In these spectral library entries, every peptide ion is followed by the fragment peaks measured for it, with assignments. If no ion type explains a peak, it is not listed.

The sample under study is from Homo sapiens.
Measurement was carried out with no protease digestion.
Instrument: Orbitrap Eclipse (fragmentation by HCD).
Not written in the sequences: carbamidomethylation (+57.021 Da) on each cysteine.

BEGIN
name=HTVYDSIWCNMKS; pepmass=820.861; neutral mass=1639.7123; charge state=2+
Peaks
(133.042 m/z, 15.54) <Imm-C(cam)>
(136.075 m/z, 29.79) <Imm-Y>
(159.090 m/z, 35.34) <Imm-W>
(211.118 m/z, 19.06) <a2>
(221.105 m/z, 13.71) <b2-18>
(234.145 m/z, 32.53) <y2>
(239.113 m/z, 100.00) <b2>
(240.114 m/z, 11.85) <b2+i>
(260.141 m/z, 19.50) <internal MK>
(275.079 m/z, 17.30) <internal CN>
(338.184 m/z, 14.65) <b3>
(406.121 m/z, 12.23) <internal CNM>
(461.159 m/z, 14.28) <internal WCN>
(479.219 m/z, 11.68) <y4>
(501.245 m/z, 11.47) <b4>
(616.268 m/z, 25.21) <b5>
(703.311 m/z, 18.38) <b6>
(798.374 m/z, 41.41) <b7-18>
(811.862 m/z, 46.20) <precursor-18^2>
(812.368 m/z, 58.27) <precursor-18^2+i>
(816.383 m/z, 27.55) <b7>
(825.340 m/z, 23.29) <y6>
(1002.475 m/z, 23.80) <b8>
(1025.459 m/z, 23.12) <y8>
(1140.462 m/z, 16.66) <y9>
(1276.563 m/z, 18.61) <b10>
(1303.545 m/z, 33.59) <y10>
(1402.611 m/z, 34.32) <y11>
(1407.563 m/z, 20.55) <b11>
(1503.681 m/z, 26.24) <y12>
END
Probability: 99%

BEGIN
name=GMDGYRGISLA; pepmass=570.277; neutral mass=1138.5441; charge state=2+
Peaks
(136.075 m/z, 6.01) <Imm-Y>
(161.074 m/z, 45.29) <a2>
(173.128 m/z, 37.52) <internal IS-28>
(189.069 m/z, 22.20) <b2>
(201.123 m/z, 29.15) <internal IS>
(203.138 m/z, 24.15) <y2>
(247.074 m/z, 3.11) <internal MD>
(290.171 m/z, 7.28) <y3>
(304.096 m/z, 9.15) <b3>
(469.211 m/z, 5.24) <b9^2>
(525.756 m/z, 5.26) <b10^2>
(680.279 m/z, 9.15) <b6>
(709.309 m/z, 3.55) <a7>
(737.300 m/z, 8.59) <b7>
(779.434 m/z, 8.53) <y7>
(822.390 m/z, 29.98) <a8>
(836.459 m/z, 47.58) <y8>
(850.383 m/z, 41.89) <b8>
(909.418 m/z, 19.63) <a9>
(919.410 m/z, 63.23) <b9-18>
(933.472 m/z, 5.05) <y9-18>
(937.412 m/z, 91.41) <b9>
(951.482 m/z, 100.00) <y9>
(1022.498 m/z, 9.63) <a10>
(1050.492 m/z, 14.76) <b10>
END
Probability: 99%